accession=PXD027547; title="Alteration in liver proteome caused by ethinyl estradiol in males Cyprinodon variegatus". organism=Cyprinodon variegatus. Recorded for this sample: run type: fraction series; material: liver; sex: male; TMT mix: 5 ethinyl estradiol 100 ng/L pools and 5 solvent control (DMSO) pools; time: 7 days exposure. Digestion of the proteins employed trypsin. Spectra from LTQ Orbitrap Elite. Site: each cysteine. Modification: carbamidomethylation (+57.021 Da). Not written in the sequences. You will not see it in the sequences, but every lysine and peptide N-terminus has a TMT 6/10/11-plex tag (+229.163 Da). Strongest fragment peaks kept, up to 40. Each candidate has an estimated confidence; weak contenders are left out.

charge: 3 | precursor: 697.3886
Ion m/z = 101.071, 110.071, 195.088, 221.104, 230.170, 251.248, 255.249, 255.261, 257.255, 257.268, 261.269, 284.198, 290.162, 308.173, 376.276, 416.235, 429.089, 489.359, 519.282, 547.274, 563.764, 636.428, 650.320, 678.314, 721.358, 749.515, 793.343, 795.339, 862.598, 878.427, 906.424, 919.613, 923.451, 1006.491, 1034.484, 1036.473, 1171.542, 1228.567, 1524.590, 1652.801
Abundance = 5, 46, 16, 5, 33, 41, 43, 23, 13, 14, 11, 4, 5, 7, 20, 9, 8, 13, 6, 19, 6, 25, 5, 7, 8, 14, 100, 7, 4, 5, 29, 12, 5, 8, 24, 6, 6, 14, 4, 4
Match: GEMMDLQHGLLFLK
Probability: 99%
Modifications: only the fixed ones
Chemical formula: C89[13C]8H158N20[15N]2O24S2
Mass error: -1.4 ppm
Bonds covered: 12 of 13
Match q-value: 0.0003
Order taken from the database: G1-E2
Matched peaks:
y1+ +K 376.276
y2+ +L 489.359
y3+ +F 636.428
y4+ +L 749.515
y5+ +L 862.598
y6+ +G 919.613
b2+ +GE 416.235
b3+ +M 547.274
b4+ +M 678.314
b5+ +D 793.343
b6+ +L 906.424
b7+ +Q 1034.484
b8+ +H 1171.542
b9+ +G 1228.567
a3+ 519.282
a4+ 650.320
a6+ 878.427
a7+ 1006.491
int HG 195.088
int GLL 284.198
int HGL 308.173
Q immonium 101.071
H immonium 110.071
intact tag 230.170